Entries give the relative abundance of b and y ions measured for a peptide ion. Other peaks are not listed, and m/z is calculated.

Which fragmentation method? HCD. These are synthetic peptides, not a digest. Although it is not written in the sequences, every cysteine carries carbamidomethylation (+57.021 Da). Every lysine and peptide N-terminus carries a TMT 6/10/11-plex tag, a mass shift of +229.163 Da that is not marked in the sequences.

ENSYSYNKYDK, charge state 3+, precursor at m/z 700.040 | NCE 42
359.213 36 b1
376.276 100 y1
473.256 20 b2
491.303 22 y2
506.316 6 y4 2+
560.288 29 b3
563.337 4 y5 2+
644.869 2 y6 2+
654.366 23 y3
688.385 9 y7 2+
722.877 8 b8 2+
723.351 19 b4
769.916 3 y8 2+
810.383 19 b5
813.432 7 y9 2+
861.922 14 b10 2+
870.454 6 y10 2+
1087.489 11 b7

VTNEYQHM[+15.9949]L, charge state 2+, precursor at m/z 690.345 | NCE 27
279.137 26 y2
329.239 6 b1
416.196 43 y3
430.286 2 b2
544.255 4 y4
544.329 2 b3
551.280 91 b7 2+
624.798 100 b8 2+
673.372 21 b4
707.318 4 y5
836.435 14 b5
964.494 51 b6
1051.451 2 y8
1101.553 11 b7

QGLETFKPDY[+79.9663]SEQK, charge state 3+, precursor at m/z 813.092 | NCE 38
358.229 41 b1
376.276 70 y1
415.250 18 b2
504.334 26 y2
528.334 27 b3
588.263 11 y7 2+
631.879 98 b7 2+
633.377 12 y3
657.377 31 b4
720.409 14 y4
737.919 100 b9 2+
758.425 20 b5
766.892 11 y8 2+
840.426 12 y9 2+
890.950 8 y10 2+
905.493 21 b6
963.439 38 y5
967.471 7 b12 2+
1031.500 6 b13 2+
1040.524 14 y13 2+
1175.518 56 y7

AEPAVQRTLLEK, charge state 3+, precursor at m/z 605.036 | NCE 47
301.207 62 b1
376.276 52 y1
430.250 100 b2
491.288 5 b7 2+
505.318 36 y2
527.303 17 b3
541.811 1 b8 2+
598.340 74 b4
618.402 26 y3
643.903 1 y9 2+
654.896 2 b10 2+
692.430 13 y10 2+
697.408 27 b5
719.417 2 b11 2+
731.486 11 y4
756.951 1 y11 2+
825.467 6 b6
832.534 12 y5
1383.852 1 y10

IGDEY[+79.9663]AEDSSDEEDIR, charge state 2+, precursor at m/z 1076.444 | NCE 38
175.119 24 y1
288.203 100 y2
343.254 16 b1
400.276 7 b2
403.230 5 y3
515.303 30 b3
532.273 5 y4
644.345 9 b4
661.315 15 y5
776.342 1 y6
863.374 2 y7
887.375 4 b5
950.406 13 y8
958.412 3 b6
1065.433 2 y9
1087.455 3 b7
1194.476 1 y10
1202.482 5 b8
1265.513 1 y11
1491.573 2 b11
1620.615 1 b12
1637.585 1 y13

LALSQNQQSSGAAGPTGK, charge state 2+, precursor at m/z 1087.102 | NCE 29
343.254 38 b1
376.276 20 y1
414.291 51 b2
433.297 31 y2
527.375 57 b3
534.345 3 y3
614.407 29 b4
631.398 51 y4
688.419 100 y5
742.466 28 b5
759.456 57 y6
830.493 17 y7
856.509 26 b6
887.515 34 y8
915.979 3 y17 2+
974.547 32 y9
984.568 31 b7
1061.579 49 y10
1112.626 37 b8
1189.637 28 y11
1199.658 23 b9
1286.690 18 b10
1317.696 17 y12
1343.712 14 b11
1414.749 40 b12
1431.739 31 y13
1485.786 46 b13
1542.807 28 b14
1559.797 15 y14
1646.830 35 y15
1740.908 8 b16
1759.914 14 y16
1797.929 5 b17
1830.951 17 y17

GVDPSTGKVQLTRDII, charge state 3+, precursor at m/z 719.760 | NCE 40
132.102 1 y1
287.192 11 b1
386.260 10 b2
501.287 100 b3
516.314 3 y4
598.340 2 b4
600.853 11 b8 2+
617.362 3 y5
650.387 7 b9 2+
657.919 2 y9 2+
685.372 2 b5
686.430 3 y10 2+
714.417 10 b10 2+
730.446 2 y6
736.954 3 y11 2+
770.959 3 b11 2+
780.470 2 y12 2+
821.482 2 b12 2+
828.996 43 y13 2+
858.504 4 y7
886.509 1 y14 2+
936.044 1 y15 2+
957.573 4 y8

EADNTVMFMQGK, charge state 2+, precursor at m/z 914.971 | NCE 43
359.213 77 b1
376.276 29 y1
430.250 29 b2
433.297 56 y2
545.277 100 b3
561.356 29 y3
659.320 48 b4
692.396 23 y4
760.367 63 b5
839.465 19 y5
859.436 46 b6
970.505 16 y6
990.476 29 b7
1069.574 5 y7
1137.545 11 b8
1170.621 2 y8
1268.585 4 b9
1284.664 2 y9

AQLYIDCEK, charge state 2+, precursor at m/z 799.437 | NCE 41
301.207 62 b1
376.276 40 y1
429.266 100 b2
505.318 14 y2
542.350 66 b3
665.349 59 y3
705.413 59 b4
780.376 34 y4
818.497 16 b5
893.460 20 y5
933.524 34 b6
1056.523 22 y6
1093.555 5 b7
1169.607 10 y7
1222.598 3 b8
1297.666 4 y8

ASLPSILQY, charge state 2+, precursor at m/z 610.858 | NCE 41
182.081 11 y1
301.207 11 b1
310.140 2 y2
388.239 35 b2
501.323 81 b3
598.376 8 b4
685.408 100 b5
798.492 32 b6
911.576 5 b7

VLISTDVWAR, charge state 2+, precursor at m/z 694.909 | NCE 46
175.119 100 y1
246.156 17 y2
329.239 92 b1
432.235 14 y3
442.323 82 b2
531.304 83 y4
555.407 40 b3
642.439 15 b4
646.331 5 y5
743.486 4 b5
747.378 4 y6
834.410 10 y7
858.513 71 b6
947.495 8 y8
957.582 5 b7
1060.579 12 y9